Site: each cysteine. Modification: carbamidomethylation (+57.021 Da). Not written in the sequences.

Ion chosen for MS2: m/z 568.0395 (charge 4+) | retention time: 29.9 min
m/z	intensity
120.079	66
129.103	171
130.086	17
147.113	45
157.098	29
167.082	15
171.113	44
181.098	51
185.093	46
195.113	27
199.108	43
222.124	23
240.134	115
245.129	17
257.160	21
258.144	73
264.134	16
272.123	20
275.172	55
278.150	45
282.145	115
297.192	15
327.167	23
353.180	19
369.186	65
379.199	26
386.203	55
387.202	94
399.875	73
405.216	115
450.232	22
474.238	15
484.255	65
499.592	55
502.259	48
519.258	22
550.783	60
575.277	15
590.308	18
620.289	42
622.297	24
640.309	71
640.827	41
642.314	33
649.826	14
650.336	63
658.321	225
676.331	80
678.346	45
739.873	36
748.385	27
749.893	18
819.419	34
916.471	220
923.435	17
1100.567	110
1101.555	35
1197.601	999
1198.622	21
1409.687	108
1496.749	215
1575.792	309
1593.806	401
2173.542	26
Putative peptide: EKFPSSPPTTPPSPAKTDEQK 99%
PTMs: none | Calculated monoisotopic mass: 2268.1274 Da | Error: +0.7 ppm | Backbone bonds with an ion: 14 of 20 | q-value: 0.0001 | Protein match: Merozoite surface protein 1 (MSP1, Q8I0U8) | Species: Plasmodium falciparum | Measured neutral mass: 2268.129 Da | Order not shown by the fragments: E1-K2, P8-T9, P12-S13, T17-E19
Marked peaks:
m/z 120.08: F immonium
m/z 129.10: y1-H2O+
m/z 130.09: y1-NH3+
m/z 147.11: y1+
m/z 157.10: int(PS-CO)
m/z 167.08: int(PS-H2O)
m/z 171.11: int(PT-CO)
m/z 181.10: int(PT-H2O)
m/z 185.09: int(PS)
m/z 195.11: int(PP)
m/z 199.11: int(PT)
m/z 240.13: b2-H2O+
m/z 245.13: int(FP)
m/z 257.16: y2-H2O+
m/z 258.14: b2+
m/z 264.13: int(SPP-H2O)
m/z 272.12: int(PSS)
m/z 275.17: y2+
m/z 282.15: int(SPP)
m/z 297.19: int(PAK)
m/z 353.18: int(PSPA)
m/z 379.20: int(PPSP)
m/z 386.20: y3-H2O+
m/z 387.20: b7++
m/z 399.88: y11+++
m/z 405.22: b3+
m/z 450.23: y8-NH3++
m/z 484.26: b4-H2O+
m/z 499.59: y14+++
m/z 502.26: b4+
m/z 550.78: y10++
m/z 590.31: y11-H2O++
m/z 620.29: y5+
m/z 640.83: y12-H2O++
m/z 642.31: int(PAKTDE)
m/z 649.83: y12++
m/z 658.32: b6-H2O+
m/z 676.33: b6+
m/z 739.87: y14-H2O++
m/z 748.39: y6+
m/z 819.42: y7+
m/z 916.47: y8+
m/z 1100.57: y10+
m/z 1197.60: y11+
m/z 1496.75: y14+
m/z 1575.79: y15-H2O+
m/z 1593.81: y15+

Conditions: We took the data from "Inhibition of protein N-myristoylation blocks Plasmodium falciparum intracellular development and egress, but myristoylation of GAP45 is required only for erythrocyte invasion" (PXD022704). Sampled organism(s): Plasmodium falciparum 3D7. The study tests how inhibiting N-myristoyltransferase with IMP-1002 during schizogony affects protein myristoylation in synchronized blood-stage Plasmodium falciparum. Parasites were metabolically labelled with the myristic acid analogue YnMyr for 11 hours (34 to 45 hours post-invasion) in the presence of IMP-1002 or DMSO. Labelled proteins were click-tagged, enriched on neutravidin and quantified label-free, with 3 biological replicates each injected 3 times. The sample: strain: 3D7; material: schizont-stage parasites (saponin-lysed infected erythrocytes); treatment: vehicle (DMSO); time: 11 hours labelling, 34 to 45 hours post-invasion; medium: RPMI 1640 with Albumax II; extract: YnMyr-labelled proteins, neutravidin enriched. Proteins were proteolysed with trypsin. The data come from Q Exactive.